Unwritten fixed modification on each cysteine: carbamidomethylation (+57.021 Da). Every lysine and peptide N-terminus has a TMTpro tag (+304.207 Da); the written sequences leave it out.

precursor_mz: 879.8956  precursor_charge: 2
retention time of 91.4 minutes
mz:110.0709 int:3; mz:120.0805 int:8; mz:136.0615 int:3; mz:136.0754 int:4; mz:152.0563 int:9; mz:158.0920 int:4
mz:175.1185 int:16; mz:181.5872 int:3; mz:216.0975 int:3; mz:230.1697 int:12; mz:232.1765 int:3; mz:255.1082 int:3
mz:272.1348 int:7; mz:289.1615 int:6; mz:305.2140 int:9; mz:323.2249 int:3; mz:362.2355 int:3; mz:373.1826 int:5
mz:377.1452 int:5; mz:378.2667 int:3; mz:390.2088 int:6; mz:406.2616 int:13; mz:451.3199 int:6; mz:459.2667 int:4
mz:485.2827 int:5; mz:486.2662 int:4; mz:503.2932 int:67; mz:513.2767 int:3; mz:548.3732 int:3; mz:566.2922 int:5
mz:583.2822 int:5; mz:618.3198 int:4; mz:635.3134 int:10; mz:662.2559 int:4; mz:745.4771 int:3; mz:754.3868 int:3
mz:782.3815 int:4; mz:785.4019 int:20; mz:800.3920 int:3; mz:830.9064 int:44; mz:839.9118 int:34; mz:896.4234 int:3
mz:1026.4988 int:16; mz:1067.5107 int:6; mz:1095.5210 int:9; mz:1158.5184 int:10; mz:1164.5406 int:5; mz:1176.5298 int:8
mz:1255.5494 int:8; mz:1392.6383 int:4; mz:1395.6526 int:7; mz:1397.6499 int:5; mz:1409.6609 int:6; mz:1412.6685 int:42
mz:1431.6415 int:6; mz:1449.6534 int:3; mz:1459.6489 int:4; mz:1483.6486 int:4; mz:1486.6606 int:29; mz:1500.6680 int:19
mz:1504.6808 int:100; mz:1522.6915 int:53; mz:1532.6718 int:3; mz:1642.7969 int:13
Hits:
#1 TCS[Phospho]FGGFDLTNR (prob. 99%)
Mods: phosphorylation on S3
Elemental formula: C66[13C]7H113N18[15N]2O26PS
Calculated monoisotopic mass: 1757.7769 Da
Cleavages seen: 8 of 11
Neutral mass: 1757.777 Da
Identified fragments: {"503.2932": "y4", "830.9064": "p-H3PO4^2", "175.1185": "y1", "1026.4988": "y9", "406.2616": "b1", "1158.5184": "b8-H3PO4", "635.3134": "b3-H3PO4", "305.2140": "whole tag", "1095.5210": "y10-H3PO4", "120.0805": "immonium F", "1255.5494": "y11-H3PO4", "272.1348": "y2-NH3", "390.2088": "y3", "289.1615": "y2", "566.2922": "b2", "373.1826": "y3-NH3", "485.2827": "y4-H2O", "377.1452": "int. GGFD", "782.3815": "b4-H3PO4", "486.2662": "y4-NH3", "618.3198": "y5", "158.0920": "y1-NH3", "378.2667": "a1", "896.4234": "b6-H3PO4"}

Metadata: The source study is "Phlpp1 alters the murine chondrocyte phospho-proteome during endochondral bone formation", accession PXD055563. The origin of the sample is Mus musculus. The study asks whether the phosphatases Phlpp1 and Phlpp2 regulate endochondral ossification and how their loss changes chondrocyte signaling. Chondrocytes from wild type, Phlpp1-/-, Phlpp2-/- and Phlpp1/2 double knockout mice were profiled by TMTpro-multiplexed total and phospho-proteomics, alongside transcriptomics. Recorded for this sample: material: chondrocytes; extract: phosphopeptide enriched (Fe-NTA); fraction: 09. The sample was digested using trypsin. Which instrument? Orbitrap Fusion Lumos.